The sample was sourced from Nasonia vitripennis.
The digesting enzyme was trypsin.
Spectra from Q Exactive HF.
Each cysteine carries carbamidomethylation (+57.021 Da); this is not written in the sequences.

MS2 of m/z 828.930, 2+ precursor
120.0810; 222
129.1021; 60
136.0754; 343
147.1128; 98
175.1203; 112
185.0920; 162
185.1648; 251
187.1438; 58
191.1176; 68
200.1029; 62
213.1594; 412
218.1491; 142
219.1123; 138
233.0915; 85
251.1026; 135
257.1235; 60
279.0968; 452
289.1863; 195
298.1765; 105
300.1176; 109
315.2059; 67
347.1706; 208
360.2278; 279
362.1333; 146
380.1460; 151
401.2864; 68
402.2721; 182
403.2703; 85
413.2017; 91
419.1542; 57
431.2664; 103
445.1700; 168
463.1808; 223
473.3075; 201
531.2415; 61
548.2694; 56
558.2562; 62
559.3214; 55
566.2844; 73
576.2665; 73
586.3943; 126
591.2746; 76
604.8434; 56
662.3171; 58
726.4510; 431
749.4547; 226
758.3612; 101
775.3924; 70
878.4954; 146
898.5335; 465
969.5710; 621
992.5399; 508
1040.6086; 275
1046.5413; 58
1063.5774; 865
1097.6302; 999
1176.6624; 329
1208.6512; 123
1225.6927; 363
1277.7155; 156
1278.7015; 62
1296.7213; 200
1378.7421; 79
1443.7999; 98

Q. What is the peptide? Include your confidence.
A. YDTTLANEYLALAAK [99%]

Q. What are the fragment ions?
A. 1063.58 [y10] | 992.54 [y9] | 279.10 [b2] | 136.08 [Y immonium] | 1176.66 [y11] | 749.45 [y7] | 463.18 [b4-H2O] | 473.31 [y5] | 289.19 [y3] | 402.27 [y4] | 1277.72 [y12] | 380.15 [b3] | 362.13 [b3-H2O] | 878.50 [y8] | 218.15 [y2] | 251.10 [a2] | 586.39 [y6] | 147.11 [y1] | 1378.74 [y13] | 576.27 [b5-H2O] | 129.10 [y1-H2O] | 1046.54 [y10-NH3]
Likely interfering peptide: LVFAQGAAATPVELLR, charge 2, m/z 828.48; its peaks: 175.12 [y1] | 213.16 [b2] | 360.23 [b3] | 401.29 [y3] | 431.27 [b4] | 559.32 [b5] | 726.45 [y6] | 898.53 [y8] | 969.57 [y9] | 1040.61 [y10] | 1097.63 [y11] | 1225.69 [y12] | 1296.72 [y13] | 1443.80 [y14]